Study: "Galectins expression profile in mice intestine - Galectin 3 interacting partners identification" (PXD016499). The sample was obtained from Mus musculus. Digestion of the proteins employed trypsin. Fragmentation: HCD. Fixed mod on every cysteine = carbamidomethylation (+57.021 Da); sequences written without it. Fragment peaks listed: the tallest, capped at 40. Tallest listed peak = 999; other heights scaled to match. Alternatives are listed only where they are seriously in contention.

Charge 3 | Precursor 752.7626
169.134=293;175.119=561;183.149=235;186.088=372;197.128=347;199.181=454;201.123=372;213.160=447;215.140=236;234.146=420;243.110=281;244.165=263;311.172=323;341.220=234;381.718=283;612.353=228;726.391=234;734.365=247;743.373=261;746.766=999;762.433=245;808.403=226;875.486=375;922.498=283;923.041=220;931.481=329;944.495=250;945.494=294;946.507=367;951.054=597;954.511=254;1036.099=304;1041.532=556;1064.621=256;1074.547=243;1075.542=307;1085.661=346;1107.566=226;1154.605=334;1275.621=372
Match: QGGLGPIRIPLLSDLNHQISK
Estimated confidence: 99%
Modifications: none; Backbone bonds with an ion: 10 of 20; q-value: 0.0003; Organism: Mus musculus
Ion assignments:
| m/z | ion |
|---|---|
| 186.088 | b2 |
| 201.123 | int. LS |
| 234.146 | y2 |
| 243.110 | b3 |
| 381.718 | b8-NH3 2+ |
| 612.353 | y5 |
| 726.391 | y6 |
| 746.766 | parent-H2O 3+ |
| 762.433 | b8-NH3 |
| 951.054 | y17 2+ |
| 954.511 | y8 |
| 1036.099 | y19 2+ |
| 1041.532 | y9 |
| 1064.621 | y20 2+ |
| 1085.661 | b11-NH3 |
| 1154.605 | y10 |